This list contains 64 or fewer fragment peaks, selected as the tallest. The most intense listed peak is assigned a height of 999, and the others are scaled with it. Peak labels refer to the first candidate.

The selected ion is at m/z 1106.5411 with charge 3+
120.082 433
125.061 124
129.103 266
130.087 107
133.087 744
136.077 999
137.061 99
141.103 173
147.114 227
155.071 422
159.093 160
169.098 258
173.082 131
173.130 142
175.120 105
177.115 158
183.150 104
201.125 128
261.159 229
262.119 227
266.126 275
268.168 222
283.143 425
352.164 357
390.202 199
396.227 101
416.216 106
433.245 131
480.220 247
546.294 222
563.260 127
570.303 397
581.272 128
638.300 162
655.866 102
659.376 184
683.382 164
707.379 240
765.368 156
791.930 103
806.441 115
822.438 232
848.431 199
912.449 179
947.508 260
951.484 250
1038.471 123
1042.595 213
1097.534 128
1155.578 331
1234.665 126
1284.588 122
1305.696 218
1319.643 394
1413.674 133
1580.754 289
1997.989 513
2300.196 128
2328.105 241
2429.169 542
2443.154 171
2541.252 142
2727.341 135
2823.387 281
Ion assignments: 120.082 (immonium F), 129.103 (y1-H2O), 130.087 (y1-NH3), 136.077 (immonium Y), 147.114 (y1), 261.159 (y2), 390.202 (y3), 570.303 (y10-H2O++), 848.431 (b8), 947.508 (y16++), 1042.595 (y9), 1997.989 (b19), 2541.252 (y23), 2727.341 (y25), 2823.387 (y26-NH3)
Suggested sequence: QDFSLSVALDGGSM(ox)LVTYPYDKPVQTVENK (90%)
PTMs: oxidation on M14
Molecular formula: C147H229N35O50S
Theoretical neutral mass: 3316.6173 Da
Precursor mass error: -4.8 ppm
Backbone bonds with an ion: 9 of 29
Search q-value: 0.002
Source protein: Carboxypeptidase D (CPD, O75976)
Stretches of unproven order: Q1-L5, S6-V7, L9-M14, L15-P19, Y20-D21, K22-V27

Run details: Sample organism: Homo sapiens. Sample details: strain: Jurkat clone E6-1; material: cells; medium: RPMI-1640 with 10% FBS. Digestion enzyme: trypsin. Measured on Q Exactive. The software merged each recognised isotope cluster into one peak at charge 1.